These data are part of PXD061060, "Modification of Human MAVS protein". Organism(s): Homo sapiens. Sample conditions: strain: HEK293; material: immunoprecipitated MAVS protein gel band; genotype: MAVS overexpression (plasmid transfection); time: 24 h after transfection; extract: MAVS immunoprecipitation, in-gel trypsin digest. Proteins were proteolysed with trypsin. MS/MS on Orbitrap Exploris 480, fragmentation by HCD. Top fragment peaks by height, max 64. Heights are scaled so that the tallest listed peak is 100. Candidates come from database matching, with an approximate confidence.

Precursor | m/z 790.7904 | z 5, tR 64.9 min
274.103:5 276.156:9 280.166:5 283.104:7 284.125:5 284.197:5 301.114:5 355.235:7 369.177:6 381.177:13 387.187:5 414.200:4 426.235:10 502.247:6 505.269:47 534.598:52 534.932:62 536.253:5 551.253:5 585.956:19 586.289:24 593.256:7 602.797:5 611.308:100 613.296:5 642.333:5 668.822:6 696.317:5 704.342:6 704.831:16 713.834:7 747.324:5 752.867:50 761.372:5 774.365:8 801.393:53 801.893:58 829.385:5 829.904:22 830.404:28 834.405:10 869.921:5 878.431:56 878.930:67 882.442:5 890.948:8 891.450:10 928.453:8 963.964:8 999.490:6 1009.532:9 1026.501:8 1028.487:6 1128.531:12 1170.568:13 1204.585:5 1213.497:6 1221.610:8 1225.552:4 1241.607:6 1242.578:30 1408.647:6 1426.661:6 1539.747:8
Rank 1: SEGTFGIHVAENPSIQLLEGNPGPPADPD[Carbamidomethyl]GGPRPQADR, probability 25% or SEGTFGIHVAENPSIQLLEGNPGPPAD[Carbamidomethyl]PDGGPRPQADR, probability 10%
The site of the modification is ambiguous.
What each peak is for the first candidate: y5 (586.289) | y13 (1408.647) | y13²⁺ (704.831) | y15²⁺ (801.893) | y15³⁺ (534.932) | y16²⁺ (830.404) | y17²⁺ (878.930) | b3 (274.103) | b8 (829.385) | b9 (928.453) | b10 (999.490) | b11 (1128.531) | b12 (1242.578) | b14 (1426.661) | b14²⁺ (713.834) | b15 (1539.747) | b16²⁺ (834.405) | b17²⁺ (890.948) | y11-H2O (1204.585) | y11-H2O²⁺ (602.797) | y13-NH3²⁺ (696.317) | y17-H2O²⁺ (869.921) | b12-NH3 (1225.552) | b15-H2O²⁺ (761.372) | b17-NH3²⁺ (882.442) | a8 (801.393) | internal EGN-H2O (283.104) | internal PAD (284.125) | internal EGN (301.114) | internal IQL (355.235) | internal PPAD (381.177) | internal VAEN (414.200) | internal PSIQ (426.235) | b17²⁺ M+1 (891.450)